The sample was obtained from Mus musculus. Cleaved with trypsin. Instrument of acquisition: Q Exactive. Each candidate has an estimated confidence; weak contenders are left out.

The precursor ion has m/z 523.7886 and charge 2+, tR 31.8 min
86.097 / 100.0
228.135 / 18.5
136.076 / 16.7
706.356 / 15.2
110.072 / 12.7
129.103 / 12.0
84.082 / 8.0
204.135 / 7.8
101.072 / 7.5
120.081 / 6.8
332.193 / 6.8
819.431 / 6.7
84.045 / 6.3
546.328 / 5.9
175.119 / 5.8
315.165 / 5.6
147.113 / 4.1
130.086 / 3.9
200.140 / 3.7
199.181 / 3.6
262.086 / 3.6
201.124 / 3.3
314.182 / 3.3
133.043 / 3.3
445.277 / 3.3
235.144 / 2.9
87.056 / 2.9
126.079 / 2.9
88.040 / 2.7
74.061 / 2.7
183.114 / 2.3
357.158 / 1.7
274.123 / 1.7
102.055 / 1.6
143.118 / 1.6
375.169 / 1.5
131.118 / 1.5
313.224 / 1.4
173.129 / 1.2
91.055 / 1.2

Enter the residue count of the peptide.
10 residues in total.

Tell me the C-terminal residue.
Lysine, K.

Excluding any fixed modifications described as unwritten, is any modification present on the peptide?
Yes. Reportable: carbamidomethylation on C5.

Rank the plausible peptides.
GGLLC(+57.02)TLQGK - 99%

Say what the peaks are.
74.061 [imm T], 84.045 [imm Q-17], 84.082 [imm K-17], 86.097 [imm L/I], 87.056 [a2], 101.072 [imm Q], 129.103 [y1-18], 130.086 [y1-17], 133.043 [imm C(cam)], 147.113 [y1], 200.140 [a3], 204.135 [y2], 228.135 [b3], 262.086 [int. C(+57.02)T], 274.123 [int. LC(+57.02)], 314.182 [y3-18], 315.165 [y3-17], 332.193 [y3], 357.158 [int. LC(+57.02)T-18], 375.169 [int. LC(+57.02)T], 445.277 [y4], 546.328 [y5], 706.356 [y6]

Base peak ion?
m/z: 86.097 | Ion: imm L/I | Description: the immonium ion of leucine or isoleucine